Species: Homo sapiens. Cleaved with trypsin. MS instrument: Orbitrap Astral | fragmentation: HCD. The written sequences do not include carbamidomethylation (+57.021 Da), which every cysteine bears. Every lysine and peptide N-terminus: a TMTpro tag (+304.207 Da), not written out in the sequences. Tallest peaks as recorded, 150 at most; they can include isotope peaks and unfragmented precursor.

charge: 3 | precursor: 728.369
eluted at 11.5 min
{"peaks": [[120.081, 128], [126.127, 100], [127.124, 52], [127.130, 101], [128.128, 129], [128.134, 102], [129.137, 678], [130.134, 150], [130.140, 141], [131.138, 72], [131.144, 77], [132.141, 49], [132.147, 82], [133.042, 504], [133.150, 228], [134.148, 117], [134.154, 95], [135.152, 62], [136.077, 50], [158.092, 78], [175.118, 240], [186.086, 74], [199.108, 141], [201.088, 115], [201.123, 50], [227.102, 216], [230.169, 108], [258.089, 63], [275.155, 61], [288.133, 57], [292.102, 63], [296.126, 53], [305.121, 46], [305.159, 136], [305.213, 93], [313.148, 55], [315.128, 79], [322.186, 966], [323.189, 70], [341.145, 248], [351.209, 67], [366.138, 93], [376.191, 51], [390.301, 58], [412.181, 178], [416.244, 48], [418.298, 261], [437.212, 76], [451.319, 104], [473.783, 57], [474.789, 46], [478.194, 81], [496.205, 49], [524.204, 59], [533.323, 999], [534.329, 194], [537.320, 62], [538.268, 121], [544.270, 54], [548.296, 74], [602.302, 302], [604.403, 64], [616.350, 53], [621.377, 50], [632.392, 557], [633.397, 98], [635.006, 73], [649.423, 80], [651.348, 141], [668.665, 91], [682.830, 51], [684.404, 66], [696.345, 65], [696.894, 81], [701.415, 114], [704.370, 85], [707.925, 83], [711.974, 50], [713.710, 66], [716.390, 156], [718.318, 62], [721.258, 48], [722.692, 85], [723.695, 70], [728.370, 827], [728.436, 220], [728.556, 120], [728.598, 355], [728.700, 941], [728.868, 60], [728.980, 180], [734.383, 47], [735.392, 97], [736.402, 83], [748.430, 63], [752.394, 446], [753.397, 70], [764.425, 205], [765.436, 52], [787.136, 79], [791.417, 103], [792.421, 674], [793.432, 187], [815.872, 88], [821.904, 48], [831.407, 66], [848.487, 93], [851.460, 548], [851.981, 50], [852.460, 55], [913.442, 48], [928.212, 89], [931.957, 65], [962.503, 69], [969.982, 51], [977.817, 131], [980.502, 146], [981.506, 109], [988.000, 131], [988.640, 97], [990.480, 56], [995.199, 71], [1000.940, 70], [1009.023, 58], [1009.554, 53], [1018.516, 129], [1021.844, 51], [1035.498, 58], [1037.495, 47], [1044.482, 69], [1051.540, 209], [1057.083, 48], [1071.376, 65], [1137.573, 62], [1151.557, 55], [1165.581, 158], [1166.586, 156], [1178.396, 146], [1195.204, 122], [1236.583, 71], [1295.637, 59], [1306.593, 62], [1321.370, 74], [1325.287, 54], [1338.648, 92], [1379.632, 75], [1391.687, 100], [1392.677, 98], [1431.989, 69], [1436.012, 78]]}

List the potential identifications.
* IDVCPENAEVTLTDFR: 99%

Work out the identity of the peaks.
y1 175.118, y2 322.186, y3 437.212, y5 651.348, y6 752.394, y7 851.460, y8 980.502, y9 1051.540, y10 1165.581, y12 1391.687, y12^2 696.345, b1 418.298, b2 533.323, b3 632.392, b4 792.421, b6 1018.516, y1-NH3 158.092, y2-NH3 305.159, y6-H2O 734.383, y8-H2O 962.503, a1 390.301, a3 604.403, a4 764.425, prec-NH3^3 722.692, prec^3 728.370, internal NA 186.086, internal PE-CO 199.108, internal AE 201.088, internal VT 201.123, internal PE 227.102, internal CP 258.089, internal ENA 315.128, internal PEN 341.145, internal PENA 412.181, imm F 120.081, imm C(cam) 133.042, intact tag 305.213, tag reporter 126.127, tag reporter 127.124, tag reporter 127.130, tag reporter 128.128, tag reporter 128.134, tag reporter 129.137, tag reporter 130.134, tag reporter 130.140, tag reporter 131.138, tag reporter 131.144, tag reporter 132.141, tag reporter 132.147, tag reporter 133.150, tag reporter 134.148, tag reporter 134.154, tag reporter 135.152, y2 iso1 323.189, b2 iso1 534.329, b3 iso1 633.397, y6 iso1 753.397, b4 iso1 793.432, y7 iso1 852.460, y8 iso1 981.506, y10 iso1 1166.586